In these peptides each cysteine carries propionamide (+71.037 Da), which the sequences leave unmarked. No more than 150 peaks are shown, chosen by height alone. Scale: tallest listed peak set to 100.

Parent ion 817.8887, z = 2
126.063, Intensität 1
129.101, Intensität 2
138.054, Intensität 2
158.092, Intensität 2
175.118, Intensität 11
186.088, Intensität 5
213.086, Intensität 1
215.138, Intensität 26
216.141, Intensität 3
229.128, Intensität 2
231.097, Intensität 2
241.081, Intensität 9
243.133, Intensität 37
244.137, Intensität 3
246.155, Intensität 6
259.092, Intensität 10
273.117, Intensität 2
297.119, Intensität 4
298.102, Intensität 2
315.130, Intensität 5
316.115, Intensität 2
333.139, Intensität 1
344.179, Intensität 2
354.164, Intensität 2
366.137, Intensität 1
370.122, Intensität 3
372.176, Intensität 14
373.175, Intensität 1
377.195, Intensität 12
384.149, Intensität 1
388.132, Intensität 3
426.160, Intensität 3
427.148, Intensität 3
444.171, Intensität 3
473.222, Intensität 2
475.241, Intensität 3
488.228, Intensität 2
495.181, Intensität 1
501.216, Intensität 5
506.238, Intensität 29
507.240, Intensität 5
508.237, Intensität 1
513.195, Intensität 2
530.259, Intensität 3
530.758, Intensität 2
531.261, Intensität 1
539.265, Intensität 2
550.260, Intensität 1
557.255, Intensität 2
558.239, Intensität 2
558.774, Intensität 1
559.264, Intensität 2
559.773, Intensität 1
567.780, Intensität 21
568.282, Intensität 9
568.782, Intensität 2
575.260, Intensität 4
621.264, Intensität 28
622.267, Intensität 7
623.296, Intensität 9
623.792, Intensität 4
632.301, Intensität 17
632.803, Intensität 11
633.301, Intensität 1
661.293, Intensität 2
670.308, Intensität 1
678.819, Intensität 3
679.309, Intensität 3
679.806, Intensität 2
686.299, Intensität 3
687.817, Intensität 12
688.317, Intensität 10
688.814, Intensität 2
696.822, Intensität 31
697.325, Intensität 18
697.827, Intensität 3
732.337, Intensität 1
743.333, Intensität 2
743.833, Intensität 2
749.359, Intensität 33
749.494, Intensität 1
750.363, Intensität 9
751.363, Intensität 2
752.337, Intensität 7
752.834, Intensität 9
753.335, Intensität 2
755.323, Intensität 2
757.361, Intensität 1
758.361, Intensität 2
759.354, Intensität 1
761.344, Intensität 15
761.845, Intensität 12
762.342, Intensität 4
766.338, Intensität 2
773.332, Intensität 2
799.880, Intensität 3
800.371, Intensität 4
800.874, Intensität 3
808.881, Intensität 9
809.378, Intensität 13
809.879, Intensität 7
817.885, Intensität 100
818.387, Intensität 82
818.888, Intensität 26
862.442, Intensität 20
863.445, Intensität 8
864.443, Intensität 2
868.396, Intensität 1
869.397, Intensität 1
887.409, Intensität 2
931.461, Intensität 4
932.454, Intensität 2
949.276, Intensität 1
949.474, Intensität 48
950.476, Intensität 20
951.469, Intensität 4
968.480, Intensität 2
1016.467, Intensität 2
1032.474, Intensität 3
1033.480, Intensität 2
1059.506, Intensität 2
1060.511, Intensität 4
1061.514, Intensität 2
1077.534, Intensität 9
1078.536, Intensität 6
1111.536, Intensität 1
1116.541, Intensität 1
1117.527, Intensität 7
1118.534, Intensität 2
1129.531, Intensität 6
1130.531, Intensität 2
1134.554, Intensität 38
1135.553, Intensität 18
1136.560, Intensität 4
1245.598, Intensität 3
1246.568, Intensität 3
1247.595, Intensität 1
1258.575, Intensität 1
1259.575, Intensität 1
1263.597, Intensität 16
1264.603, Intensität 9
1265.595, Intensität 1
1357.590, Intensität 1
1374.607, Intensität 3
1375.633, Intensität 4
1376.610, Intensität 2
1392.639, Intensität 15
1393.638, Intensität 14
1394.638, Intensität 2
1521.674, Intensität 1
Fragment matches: 158.092 [y(1)-NH3] | 175.118 [y(1)] | 186.088 [GQ internal] | 215.138 [a(2)] | 216.141 [a(2) isotope] | 229.128 [y(2)-NH3] | 231.097 [EE-CO internal] | 241.081 [EE-H2O internal] | 243.133 [b(2)] | 244.137 [b(2) isotope] | 246.155 [y(2)] | 259.092 [EE internal] | 273.117 [GQS internal] | 297.119 [EGQ-H2O internal] | 298.102 [EEG-H2O internal] | 315.130 [EGQ internal] | 316.115 [EEG internal] | 344.179 [a(3)] | 354.164 [b(3)-H2O] | 370.122 [EEE-H2O internal] | 372.176 [b(3)] | 373.175 [b(3) isotope] | 377.195 [y(3)] | 388.132 [EEE internal] | 444.171 [EEGQ internal] | 473.222 [a(4)] | 475.241 [y(8)(2+)] | 488.228 [y(4)-H2O] | 501.216 [b(4)] | 506.238 [y(4)] | 507.240 [y(4) isotope] | 530.259 [y(9)-H2O(2+)] | 530.758 [y(9)-H2O(2+) isotope] | 531.261 [y(9)-H2O(2+) 2nd isotope] | 539.265 [y(9)(2+)] | 558.239 [b(5)] | 558.774 [y(10)-H2O(2+)] | 559.264 [y(10)-NH3(2+)] | 567.780 [y(10)(2+)] | 568.282 [y(10)(2+) isotope] | 568.782 [y(10)(2+) 2nd isotope] | 621.264 [y(5)] | 622.267 [y(5) isotope] | 623.296 [y(11)-H2O(2+)] | 623.792 [y(11)-H2O(2+) isotope] | 632.301 [y(11)(2+)] | 632.803 [y(11)(2+) isotope] | 633.301 [y(11)(2+) 2nd isotope] | 686.299 [b(6)] | 687.817 [y(12)-H2O(2+)] | 688.317 [y(12)-H2O(2+) isotope] | 688.814 [y(12)-H2O(2+) 2nd isotope] | 696.822 [y(12)(2+)] | 697.325 [y(12)(2+) isotope] | 697.827 [y(12)(2+) 2nd isotope] | 732.337 [y(6)-NH3] | 749.359 [y(6)] | 750.363 [y(6) isotope] | 751.363 [y(6) 2nd isotope] | 752.337 [y(13)-H2O(2+)] | 752.834 [y(13)-NH3(2+)] | 753.335 [y(13)-NH3(2+) isotope] | 755.323 [b(7)-H2O] | 761.344 [y(13)(2+)] | 761.845 [y(13)(2+) isotope] | 762.342 [y(13)(2+) 2nd isotope] | 773.332 [b(7)] | 808.881 [precursor-H2O(2+)] | 809.378 [precursor-NH3(2+)] | 809.879 [precursor-NH3(2+) isotope] | 817.885 [precursor(2+)] | 818.387 [precursor(2+) isotope] | 818.888 [precursor(2+) 2nd isotope] | 862.442 [y(7)] | 863.445 [y(7) isotope] | 864.443 [y(7) 2nd isotope] | 868.396 [b(8)-H2O] | 869.397 [b(8)-H2O isotope] | 931.461 [y(8)-H2O] | 949.474 [y(8)] | 950.476 [y(8) isotope] | 1060.511 [y(9)-NH3] | 1061.514 [y(9)-NH3 isotope] | 1077.534 [y(9)] | 1078.536 [y(9) isotope] | 1116.541 [y(10)-H2O] | 1117.527 [y(10)-NH3] | 1118.534 [y(10)-NH3 isotope] | 1129.531 [b(10)] | 1130.531 [b(10) isotope] | 1134.554 [y(10)] | 1135.553 [y(10) isotope] | 1136.560 [y(10) 2nd isotope] | 1246.568 [y(11)-NH3] | 1258.575 [b(11)] | 1259.575 [b(11) isotope] | 1263.597 [y(11)] | 1264.603 [y(11) isotope] | 1392.639 [y(12)] | 1393.638 [y(12) isotope] | 1394.638 [y(12) 2nd isotope] | 1521.674 [y(13)]
ID: LEEEGQSLKDEMAR (prob. 99%)
Modified residues: none
Molecular formula: C66H111N19O27S
Theoretical neutral mass: 1633.7618 Da
Cleavages seen: 13 of 13

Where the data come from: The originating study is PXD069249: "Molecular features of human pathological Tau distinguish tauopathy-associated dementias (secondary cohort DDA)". The sample under study is from Homo sapiens. The sample: material: brain tissue, Brodmann area 39; extract: sarkosyl-insoluble fraction; clinical group: progressive supranuclear palsy. Digestion enzyme: trypsin. The peptide ions were fragmented by HCD; the mass spectrometer was Q Exactive HF.